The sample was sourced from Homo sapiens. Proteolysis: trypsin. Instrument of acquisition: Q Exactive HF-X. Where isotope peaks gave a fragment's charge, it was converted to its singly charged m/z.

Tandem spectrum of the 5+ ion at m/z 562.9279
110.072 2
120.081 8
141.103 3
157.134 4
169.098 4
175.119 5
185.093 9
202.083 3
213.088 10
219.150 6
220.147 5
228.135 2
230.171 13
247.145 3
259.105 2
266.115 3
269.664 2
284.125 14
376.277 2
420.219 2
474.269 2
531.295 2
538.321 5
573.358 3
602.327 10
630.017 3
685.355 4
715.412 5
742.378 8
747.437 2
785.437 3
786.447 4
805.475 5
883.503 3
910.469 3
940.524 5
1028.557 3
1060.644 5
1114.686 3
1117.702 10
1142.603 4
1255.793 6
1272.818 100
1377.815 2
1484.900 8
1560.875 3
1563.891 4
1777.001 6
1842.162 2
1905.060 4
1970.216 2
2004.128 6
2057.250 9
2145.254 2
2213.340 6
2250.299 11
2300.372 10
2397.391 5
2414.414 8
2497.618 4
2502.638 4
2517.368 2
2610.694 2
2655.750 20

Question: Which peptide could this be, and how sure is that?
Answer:
* DPALNSGVSQK(tmt)PDPAK(tmt)TK(tmt)NR | confident, 99%

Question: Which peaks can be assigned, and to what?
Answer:
- 175.119: y1
- 1272.818: y7
- 1484.900: y9
- 1842.162: y10
- 1970.216: y11
- 2057.250: y12
- 2213.340: y14
- 2300.372: y15
- 2414.414: y16
- 805.475: y16(3+)
- 213.088: b2
- 284.125: b3
- 1255.793: y7-NH3
- 2397.391: y16-NH3
- 266.115: b3-H2O
- 185.093: a2
- 141.103: internal PA-CO
- 169.098: internal PA
- 202.083: internal NS
- 228.135: internal LN
- 259.105: internal NSG
- 573.358: internal SQK(tmt)
- 230.171: whole tag